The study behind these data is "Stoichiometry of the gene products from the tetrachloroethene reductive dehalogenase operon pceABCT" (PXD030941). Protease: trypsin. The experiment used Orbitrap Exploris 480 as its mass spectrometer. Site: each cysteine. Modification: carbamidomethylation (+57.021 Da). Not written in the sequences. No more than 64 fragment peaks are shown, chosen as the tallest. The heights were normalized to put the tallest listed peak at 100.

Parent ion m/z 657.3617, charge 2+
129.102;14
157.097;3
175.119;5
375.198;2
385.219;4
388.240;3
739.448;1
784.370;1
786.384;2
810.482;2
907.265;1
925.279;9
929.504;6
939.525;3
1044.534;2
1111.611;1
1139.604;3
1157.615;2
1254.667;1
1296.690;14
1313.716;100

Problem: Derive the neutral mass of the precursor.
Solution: 1312.709 Da = 2 × (m/z − 1.00728).

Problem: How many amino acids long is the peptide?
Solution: The peptide is 12 residues long.

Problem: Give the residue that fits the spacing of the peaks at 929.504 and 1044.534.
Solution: Gap: 115.030 | Match: aspartate (D) | Residue mass: 115.027

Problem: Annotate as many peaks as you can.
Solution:
| m/z | ion |
|---|---|
| 175.119 | y1 |
| 375.198 | y3 |
| 385.219 | b3 |
| 739.448 | b7 |
| 810.482 | b8 |
| 929.504 | y9 |
| 939.525 | b9 |
| 1044.534 | y10 |
| 1111.611 | a11 |
| 1139.604 | b11 |
| 1157.615 | y11 |
| 1313.716 | p |

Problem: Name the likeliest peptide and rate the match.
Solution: RLDGLAIAEAER
Estimated probability: 0.99
Also possible: none found

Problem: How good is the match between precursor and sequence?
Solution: theoretical_mz=657.3622; error=-0.8 ppm.

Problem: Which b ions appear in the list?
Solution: b3, b7, b8, b9 and b11.

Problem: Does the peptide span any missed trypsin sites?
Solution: 1 missed: after R1.